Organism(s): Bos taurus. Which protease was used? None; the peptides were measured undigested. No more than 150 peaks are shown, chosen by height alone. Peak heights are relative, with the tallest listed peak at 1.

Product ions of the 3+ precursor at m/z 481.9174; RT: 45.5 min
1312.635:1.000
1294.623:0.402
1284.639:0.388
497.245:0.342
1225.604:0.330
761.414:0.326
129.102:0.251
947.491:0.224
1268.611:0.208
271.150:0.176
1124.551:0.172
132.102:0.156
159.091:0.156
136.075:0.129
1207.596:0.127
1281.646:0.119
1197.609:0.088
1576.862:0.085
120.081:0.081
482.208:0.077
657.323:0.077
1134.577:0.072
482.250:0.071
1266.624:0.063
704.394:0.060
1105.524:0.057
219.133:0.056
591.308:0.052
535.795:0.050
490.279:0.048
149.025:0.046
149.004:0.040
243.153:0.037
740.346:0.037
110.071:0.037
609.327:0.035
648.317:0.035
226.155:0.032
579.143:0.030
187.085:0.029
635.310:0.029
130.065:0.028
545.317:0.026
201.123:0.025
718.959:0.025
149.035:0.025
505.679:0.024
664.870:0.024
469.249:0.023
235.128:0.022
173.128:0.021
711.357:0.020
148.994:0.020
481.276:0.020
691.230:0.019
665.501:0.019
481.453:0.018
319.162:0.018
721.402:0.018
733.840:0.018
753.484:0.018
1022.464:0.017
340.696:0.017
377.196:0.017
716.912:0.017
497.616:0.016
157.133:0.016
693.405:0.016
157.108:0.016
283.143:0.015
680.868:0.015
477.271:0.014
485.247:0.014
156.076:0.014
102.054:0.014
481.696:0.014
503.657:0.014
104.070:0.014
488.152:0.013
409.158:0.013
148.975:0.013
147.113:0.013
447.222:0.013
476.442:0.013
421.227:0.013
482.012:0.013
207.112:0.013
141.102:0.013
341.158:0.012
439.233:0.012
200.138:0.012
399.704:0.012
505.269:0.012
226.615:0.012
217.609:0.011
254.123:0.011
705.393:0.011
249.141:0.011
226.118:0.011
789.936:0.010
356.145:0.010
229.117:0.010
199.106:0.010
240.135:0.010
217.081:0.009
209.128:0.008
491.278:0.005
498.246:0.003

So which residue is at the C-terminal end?
That is leucine or isoleucine (L/I).

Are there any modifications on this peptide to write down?
None.

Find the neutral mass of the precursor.
1442.730 Da, calculated as (m/z − 1.00728) × 3.

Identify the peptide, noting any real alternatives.
RNPEWGLRDTSL
Confidence in the match: 0.99

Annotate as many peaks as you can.
102.054 imm(E)
132.102 y1
159.091 imm(W)
201.123 y2-H2O
217.081 int. DT
219.133 y2
243.153 a2
254.123 b2-NH3
271.150 b2
469.249 a4
497.245 b4
498.246 b4 13C
505.269 b8 2+
591.308 y5
635.310 y11-H2O 2+
704.394 y6
705.393 y6 13C
740.346 b6
761.414 y7
947.491 y8
1124.551 b9
1197.609 a10
1207.596 b10-H2O
1225.604 b10
1284.639 a11
1294.623 b11-H2O
1312.635 b11